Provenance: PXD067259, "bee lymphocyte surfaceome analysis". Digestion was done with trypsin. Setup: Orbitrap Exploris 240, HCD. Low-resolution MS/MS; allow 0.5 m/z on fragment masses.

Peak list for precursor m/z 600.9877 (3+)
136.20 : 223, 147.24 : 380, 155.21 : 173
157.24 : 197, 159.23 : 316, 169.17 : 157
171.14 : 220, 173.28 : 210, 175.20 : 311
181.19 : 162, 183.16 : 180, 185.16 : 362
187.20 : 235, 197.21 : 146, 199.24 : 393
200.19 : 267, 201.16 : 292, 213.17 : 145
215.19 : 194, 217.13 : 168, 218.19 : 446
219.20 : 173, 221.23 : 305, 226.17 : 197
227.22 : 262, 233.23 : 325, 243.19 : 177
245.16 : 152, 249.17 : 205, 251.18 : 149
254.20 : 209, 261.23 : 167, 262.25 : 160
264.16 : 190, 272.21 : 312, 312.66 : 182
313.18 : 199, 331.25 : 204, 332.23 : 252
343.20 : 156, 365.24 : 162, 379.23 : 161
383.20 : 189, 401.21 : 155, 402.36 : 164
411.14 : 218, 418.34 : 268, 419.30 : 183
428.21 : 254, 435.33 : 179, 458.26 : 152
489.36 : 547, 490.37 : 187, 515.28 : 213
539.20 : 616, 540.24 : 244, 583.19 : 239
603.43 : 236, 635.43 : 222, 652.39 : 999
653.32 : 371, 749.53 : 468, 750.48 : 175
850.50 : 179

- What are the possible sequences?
  ASDHQLPTTTFLASIAK (99%)

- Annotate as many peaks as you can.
  147.24: y1
159.23: b2
201.16: y2-NH3
218.19: y2
331.25: y3
383.20: a4
411.14: b4
418.34: y4
489.36: y5
490.37: y5 13C
539.20: b5
540.24: b5 13C
652.39: b6
653.32: b6 13C
749.53: y7
750.48: y7 13C
850.50: b8 or y8

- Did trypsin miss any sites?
  No missed sites.

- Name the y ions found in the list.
  y1, y2, y3, y4, y5 and y7.